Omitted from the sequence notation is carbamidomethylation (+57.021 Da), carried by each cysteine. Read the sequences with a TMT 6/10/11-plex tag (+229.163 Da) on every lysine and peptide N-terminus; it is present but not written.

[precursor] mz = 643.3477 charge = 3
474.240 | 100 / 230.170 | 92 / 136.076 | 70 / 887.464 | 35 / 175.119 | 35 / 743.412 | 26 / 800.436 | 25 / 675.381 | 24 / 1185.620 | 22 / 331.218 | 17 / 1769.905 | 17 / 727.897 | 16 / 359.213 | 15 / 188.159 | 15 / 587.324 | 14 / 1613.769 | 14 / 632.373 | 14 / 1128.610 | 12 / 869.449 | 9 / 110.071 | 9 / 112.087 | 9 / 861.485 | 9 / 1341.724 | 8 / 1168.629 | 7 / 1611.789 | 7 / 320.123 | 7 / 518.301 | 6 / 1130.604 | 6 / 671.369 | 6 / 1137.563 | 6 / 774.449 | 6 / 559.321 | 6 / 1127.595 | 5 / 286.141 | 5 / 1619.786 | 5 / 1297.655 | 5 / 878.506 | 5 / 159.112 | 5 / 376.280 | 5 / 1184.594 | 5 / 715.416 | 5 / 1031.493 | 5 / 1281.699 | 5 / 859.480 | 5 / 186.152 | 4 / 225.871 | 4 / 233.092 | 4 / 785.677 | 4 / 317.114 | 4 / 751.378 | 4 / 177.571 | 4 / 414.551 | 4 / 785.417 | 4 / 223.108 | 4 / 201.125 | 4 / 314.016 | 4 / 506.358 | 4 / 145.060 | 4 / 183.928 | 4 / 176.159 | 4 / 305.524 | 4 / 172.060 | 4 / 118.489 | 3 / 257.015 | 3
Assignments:
175.119	y1 +R
878.506	y5
1128.610	y7 +SY
1185.620	y8 +G
1341.724	y10 +GV
671.369	y10++
727.897	y11++ +I
785.417	y12++ +D
359.213	b1 +E
474.240	b2 +D
587.324	b3 +I
743.412	b5 +GV
800.436	b6 +G
887.464	b7 +S
1137.563	b9 +YS
675.381	y3-NH3
774.449	y4-NH3
861.485	y5-NH3
869.449	b7-H2O
331.218	a1
559.321	a3
715.416	a5
145.060	internal-GS
286.141	internal-DIG
112.087	imm. R-NH3
136.076	imm. Y
230.170	cleaved tag
Interpretation: EDIGVGSYSVCKR
How sure: 0.99
Competing matches: -
Modified residues: only the fixed ones; Molecular formula: C77[13C]8H140N20[15N]2O26S; Intensity explained: 73%; Cleavages seen: 9 of 12; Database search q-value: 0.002; Observed mass: 1927.021 Da

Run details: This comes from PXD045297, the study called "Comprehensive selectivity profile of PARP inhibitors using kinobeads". Taxon: Homo sapiens. Kinobeads competition pull-down with PARP inhibitors (olaparib, talazoparib, niraparib) in a lysate mix of human cell lines and placenta, in a 9-point dose-response with TMT quantification. The aim is to find kinase off-targets of each inhibitor. Lysate mix (HEK293, K-562, placenta, HepG2) incubated with kinobeads and inhibitor dose series (30 uM start, 5-fold dilution); TMT labelled, no offline fractionation, Orbitrap LC-MS/MS. Sample details: material: lysate mix of HEK293, K-562, HepG2 cells and placenta; method: kinobeads pull-down, TMT labelled. Peptides were produced with trypsin as the protease.